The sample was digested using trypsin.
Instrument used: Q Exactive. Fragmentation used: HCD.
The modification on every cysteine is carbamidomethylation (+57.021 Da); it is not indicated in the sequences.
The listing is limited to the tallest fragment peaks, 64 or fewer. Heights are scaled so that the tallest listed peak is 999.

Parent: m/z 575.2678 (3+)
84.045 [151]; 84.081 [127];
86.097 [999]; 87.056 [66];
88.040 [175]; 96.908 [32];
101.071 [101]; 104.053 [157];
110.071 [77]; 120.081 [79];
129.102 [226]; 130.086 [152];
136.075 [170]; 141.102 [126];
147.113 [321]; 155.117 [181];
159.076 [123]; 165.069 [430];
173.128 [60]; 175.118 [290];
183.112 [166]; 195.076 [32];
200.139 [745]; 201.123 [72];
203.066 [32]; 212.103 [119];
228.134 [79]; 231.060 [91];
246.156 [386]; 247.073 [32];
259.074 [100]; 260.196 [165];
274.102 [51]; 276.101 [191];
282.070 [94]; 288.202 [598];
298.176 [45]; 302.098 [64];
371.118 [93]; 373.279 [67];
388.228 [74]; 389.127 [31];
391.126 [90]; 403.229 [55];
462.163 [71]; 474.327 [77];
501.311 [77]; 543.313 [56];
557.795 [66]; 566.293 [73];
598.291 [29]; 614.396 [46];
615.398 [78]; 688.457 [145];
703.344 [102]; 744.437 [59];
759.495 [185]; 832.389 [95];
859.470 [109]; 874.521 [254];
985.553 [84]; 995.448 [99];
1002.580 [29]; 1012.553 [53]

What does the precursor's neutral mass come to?
1722.782 Da, the result of (m/z minus 1.00728) times 3.

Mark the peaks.
175.118: y1 +R
288.202: y2 +L
403.229: y3 +D
566.293: y4 +Y
703.344: y5 +H
832.389: y6 +E
995.448: y7 +Y
598.291: y9^2 +SL
228.134: b2 +NI
87.056: a1
200.139: a2
274.102: int(DAS)
302.098: int(DDA)
389.127: int(DDAS)
84.045: imm E-H2O
86.097: imm L/I
88.040: imm D
110.071: imm H
136.075: imm Y

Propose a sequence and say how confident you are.
NIDDASLYEHYDLR
ID confidence: very high
Probably mixed in: M[+15.9949]QDAITTLIK (2+, m/z 575.31): y1 147.113, y2 260.196, b2 276.101, y3 373.279, b3 391.126, b4 462.163, y4 474.327, y6 688.457, y7 759.495, y8 874.521, y9 1002.580